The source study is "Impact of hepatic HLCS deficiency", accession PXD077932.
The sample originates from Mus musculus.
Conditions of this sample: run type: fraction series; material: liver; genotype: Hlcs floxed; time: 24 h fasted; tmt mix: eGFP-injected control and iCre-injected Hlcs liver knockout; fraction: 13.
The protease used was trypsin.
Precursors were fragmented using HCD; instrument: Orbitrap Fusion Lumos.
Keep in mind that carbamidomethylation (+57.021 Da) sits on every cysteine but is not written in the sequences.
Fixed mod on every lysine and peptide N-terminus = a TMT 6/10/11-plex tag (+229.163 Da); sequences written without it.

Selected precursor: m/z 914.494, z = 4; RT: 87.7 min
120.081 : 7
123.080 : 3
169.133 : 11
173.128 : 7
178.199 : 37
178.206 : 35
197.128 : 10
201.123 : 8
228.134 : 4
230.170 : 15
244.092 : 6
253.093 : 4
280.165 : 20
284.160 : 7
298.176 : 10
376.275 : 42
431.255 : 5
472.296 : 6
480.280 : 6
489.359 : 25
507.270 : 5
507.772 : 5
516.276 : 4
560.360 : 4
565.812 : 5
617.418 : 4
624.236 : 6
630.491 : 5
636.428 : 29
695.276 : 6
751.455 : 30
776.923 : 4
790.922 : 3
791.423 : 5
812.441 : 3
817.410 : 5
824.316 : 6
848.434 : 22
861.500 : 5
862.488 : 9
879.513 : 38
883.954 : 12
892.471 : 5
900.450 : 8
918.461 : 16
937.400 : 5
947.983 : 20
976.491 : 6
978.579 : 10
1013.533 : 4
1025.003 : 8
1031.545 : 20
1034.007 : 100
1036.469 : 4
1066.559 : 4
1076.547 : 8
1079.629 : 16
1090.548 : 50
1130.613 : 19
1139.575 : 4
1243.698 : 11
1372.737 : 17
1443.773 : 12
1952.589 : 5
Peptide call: LESEETIVLEAHDAQGDIPVTVTVQDFLK
Confidence in the match: confident
Modified residues: only the fixed ones | Molecular formula: C157[13C]8H266N36[15N]2O54 | Theoretical neutral mass: 3653.9446 Da | Share of listed intensity explained: 78% | Taxon: Mus musculus | Precursor neutral mass: 3653.947 Da | Stretches of unproven order: L1-E2, S3-E5, P19-V22
Annotation: 120.081 is immonium F, 169.133 is int PV-CO, 173.128 is int VT-CO, 197.128 is int PV, 201.123 is int VT, 228.134 is int VQ, 230.170 is cleaved tag, 244.092 is int QD, 253.093 is int HD, 280.165 is int PVT-H2O, 298.176 is int PVT, 376.275 is y1, 431.255 is y5-H2O^2, 472.296 is b2, 489.359 is y2, 636.428 is y3, 751.455 is y4, 790.922 is b12^2, 791.423 is b12^2 M+1, 817.410 is b5, 848.434 is b13^2, 861.500 is y5-H2O, 862.488 is y5-NH3, 879.513 is y5, 883.954 is b14^2, 900.450 is b6-H2O, 918.461 is b6, 947.983 is b15^2, 976.491 is b16^2, 978.579 is y6, 1013.533 is b7-H2O, 1025.003 is b17-H2O^2, 1031.545 is b7, 1034.007 is b17^2, 1079.629 is y7, 1090.548 is b18^2, 1130.613 is b8, 1243.698 is b9, 1372.737 is b10, 1443.773 is b11